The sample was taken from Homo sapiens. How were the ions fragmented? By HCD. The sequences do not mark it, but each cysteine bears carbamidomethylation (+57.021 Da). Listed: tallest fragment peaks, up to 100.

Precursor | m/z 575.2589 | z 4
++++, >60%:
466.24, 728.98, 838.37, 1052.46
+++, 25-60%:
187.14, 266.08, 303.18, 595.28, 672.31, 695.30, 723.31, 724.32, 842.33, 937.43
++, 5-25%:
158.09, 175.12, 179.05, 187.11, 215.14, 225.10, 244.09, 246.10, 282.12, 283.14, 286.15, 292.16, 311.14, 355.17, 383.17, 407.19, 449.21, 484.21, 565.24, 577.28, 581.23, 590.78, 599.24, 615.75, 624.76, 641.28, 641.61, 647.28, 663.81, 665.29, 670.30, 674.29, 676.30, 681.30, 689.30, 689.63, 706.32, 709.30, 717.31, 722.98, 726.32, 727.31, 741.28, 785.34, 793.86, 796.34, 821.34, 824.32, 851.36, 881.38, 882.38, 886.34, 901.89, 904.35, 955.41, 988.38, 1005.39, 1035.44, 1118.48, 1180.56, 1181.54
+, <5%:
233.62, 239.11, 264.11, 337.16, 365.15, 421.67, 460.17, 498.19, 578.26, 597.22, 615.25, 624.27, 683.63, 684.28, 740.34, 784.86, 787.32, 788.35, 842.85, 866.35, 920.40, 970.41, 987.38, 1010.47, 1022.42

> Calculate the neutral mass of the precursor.
2297.006 Da, from (m/z − 1.00728) × 4.

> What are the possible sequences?
ITGSHTDQDYKDVNEEYGAR (prob. 0.90)

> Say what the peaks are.
175.12: y1 +R, 303.18: y3 +GA, 466.24: y4 +Y, 233.62: y4(2+), 595.28: y5 +E, 724.32: y6 +E, 838.37: y7 +N, 937.43: y8 +V, 1052.46: y9 +D, 1180.56: y10 +K, 590.78: y10(2+), 672.31: y11(2+) +Y, 793.86: y13(2+) +QD, 851.36: y14(2+) +D, 901.89: y15(2+) +T, 647.28: y16(3+) +H, 676.30: y17(3+) +S, 695.30: y18(3+) +G, 728.98: y19(3+) +T, 215.14: b2 +IT, 955.41: b9, 1118.48: b10 +Y, 681.30: b12(2+) +KD, 158.09: y1-17, 286.15: y3-17, 449.21: y4-17, 706.32: y6-18, 821.34: y7-17, 920.40: y8-17, 1035.44: y9-17, 784.86: y13-18(2+), 785.34: y13-17(2+), 842.85: y14-17(2+), 187.14: a2, 225.10: internal SH, 239.11: internal HT, 244.09: internal DQ, 264.11: internal GSH-18, 282.12: internal GSH, 292.16: internal YK, 383.17: internal TGSH, 407.19: internal DYK, 460.17: internal TDQD

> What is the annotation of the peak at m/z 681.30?
Ion: b12(2+). m/z: 681.30. Corresponds to the first 12 residues (ITGSHTDQDYKD), charge 2+.

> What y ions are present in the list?
y1, y3, y4, y5, y6, y7, y8, y9, y10, y11, y13, y14, y15, y16, y17, y18 and y19.

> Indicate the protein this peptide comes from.
MAX gene-associated protein (MGA, Q8IWI9), residues 2053 to 2072.